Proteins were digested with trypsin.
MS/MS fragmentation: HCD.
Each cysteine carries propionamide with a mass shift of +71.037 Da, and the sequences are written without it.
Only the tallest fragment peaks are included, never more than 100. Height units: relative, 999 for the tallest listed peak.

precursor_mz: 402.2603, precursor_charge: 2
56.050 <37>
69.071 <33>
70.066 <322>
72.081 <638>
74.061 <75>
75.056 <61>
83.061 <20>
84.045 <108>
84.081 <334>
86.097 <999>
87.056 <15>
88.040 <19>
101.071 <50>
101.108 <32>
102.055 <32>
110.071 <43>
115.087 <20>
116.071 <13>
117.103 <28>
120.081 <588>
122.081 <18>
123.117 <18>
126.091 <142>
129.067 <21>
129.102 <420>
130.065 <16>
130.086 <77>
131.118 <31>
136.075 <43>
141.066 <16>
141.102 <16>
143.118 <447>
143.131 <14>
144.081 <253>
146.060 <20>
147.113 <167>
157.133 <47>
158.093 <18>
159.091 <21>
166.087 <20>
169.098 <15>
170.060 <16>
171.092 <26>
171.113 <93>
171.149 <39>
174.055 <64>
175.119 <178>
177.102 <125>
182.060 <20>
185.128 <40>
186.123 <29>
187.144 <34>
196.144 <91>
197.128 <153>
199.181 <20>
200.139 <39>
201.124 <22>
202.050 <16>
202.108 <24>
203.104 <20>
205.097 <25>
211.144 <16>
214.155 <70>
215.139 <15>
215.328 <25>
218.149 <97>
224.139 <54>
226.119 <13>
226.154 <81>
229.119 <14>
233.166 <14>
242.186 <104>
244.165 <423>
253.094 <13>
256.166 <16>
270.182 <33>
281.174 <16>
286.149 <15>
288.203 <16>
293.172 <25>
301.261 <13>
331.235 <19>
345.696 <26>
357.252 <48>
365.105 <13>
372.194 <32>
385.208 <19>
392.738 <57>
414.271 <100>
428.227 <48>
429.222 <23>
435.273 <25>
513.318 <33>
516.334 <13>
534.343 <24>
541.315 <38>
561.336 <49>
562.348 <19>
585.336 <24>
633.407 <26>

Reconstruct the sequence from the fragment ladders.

A precursor at m/z 402.2603 with charge 2+ means a neutral mass of 802.506 Da.

Starting from water plus a proton (19.018), the y series reads from the C-terminus:
y1 175.119: +156.101 = R
y2 288.203: +113.084 = L/I
y3 435.273: +147.070 = F
y4 534.343: +99.070 = V
y5 633.407: +99.064 = V
Last y ion to whole peptide (MH+): 170.11 = tentatively A + V, or G + L/I, order unknown

b-ion ladder, read starting at the N-terminus, from a single proton (1.007):
b2 171.113: +170.106 = tentatively A + V, or G + L/I, order unknown
b3 270.182: +99.069 = V

Reading, N- to C-terminus: (170.106 Da)VVFLR (unresolved stretches are given as masses). Read L as L or I.

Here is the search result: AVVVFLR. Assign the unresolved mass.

Gap 170.106 -> AV (170.106)
Calculated mass 802.507 Da; observed 802.506 Da.

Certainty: highly likely, 95%
Fragment ions:
72.08 imm. V
86.10 imm. L/I
120.08 imm. F
143.12 a2
158.09 y1-NH3
171.11 b2
175.12 y1
242.19 a3
270.18 b3
288.20 y2
435.27 y3
534.34 y4
633.41 y5